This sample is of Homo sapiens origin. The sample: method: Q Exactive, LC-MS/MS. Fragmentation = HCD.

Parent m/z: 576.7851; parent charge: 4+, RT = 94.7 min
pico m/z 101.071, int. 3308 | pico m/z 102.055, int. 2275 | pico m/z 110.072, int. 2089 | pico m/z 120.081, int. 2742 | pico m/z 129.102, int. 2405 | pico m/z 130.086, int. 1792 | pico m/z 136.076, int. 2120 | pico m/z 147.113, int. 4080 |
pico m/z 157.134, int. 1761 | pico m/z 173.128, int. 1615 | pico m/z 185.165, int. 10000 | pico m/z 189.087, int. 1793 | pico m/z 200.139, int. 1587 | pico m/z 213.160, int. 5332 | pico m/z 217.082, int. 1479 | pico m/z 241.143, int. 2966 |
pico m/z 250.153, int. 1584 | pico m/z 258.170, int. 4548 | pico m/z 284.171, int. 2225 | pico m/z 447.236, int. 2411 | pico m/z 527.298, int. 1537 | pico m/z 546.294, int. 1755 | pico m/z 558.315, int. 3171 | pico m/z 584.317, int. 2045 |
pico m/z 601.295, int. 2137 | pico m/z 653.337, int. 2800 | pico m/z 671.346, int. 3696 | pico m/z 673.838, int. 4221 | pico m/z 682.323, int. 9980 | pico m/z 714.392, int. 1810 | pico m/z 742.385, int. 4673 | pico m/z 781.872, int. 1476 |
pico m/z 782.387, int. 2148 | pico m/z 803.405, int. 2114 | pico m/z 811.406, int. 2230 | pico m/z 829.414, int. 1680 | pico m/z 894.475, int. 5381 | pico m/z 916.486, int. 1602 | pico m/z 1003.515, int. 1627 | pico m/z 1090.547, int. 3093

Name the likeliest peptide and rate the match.
DARAIGSASEGAQSSLQEVYHK 0.99

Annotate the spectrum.
147.113: y1 +K
284.171: y2 +H
447.236: y3 +Y
546.294: y4 +V
803.405: y6 +QE
916.486: y7 +L
1003.515: y8 +S
1090.547: y9 +S
673.838: y12(2+) +GAQ
781.872: y14(2+) +SE
527.298: b5
584.317: b6 +G
671.346: b7 +S
742.385: b8 +A
829.414: b9 +S
129.102: y1-H2O
130.086: y1-NH3
601.295: y10-NH3(2+)
653.337: b7-H2O
811.406: b9-H2O
714.392: a8
189.087: SE-CO internal
217.082: SE internal
101.071: imm Q
102.055: imm E
110.072: imm H
136.076: imm Y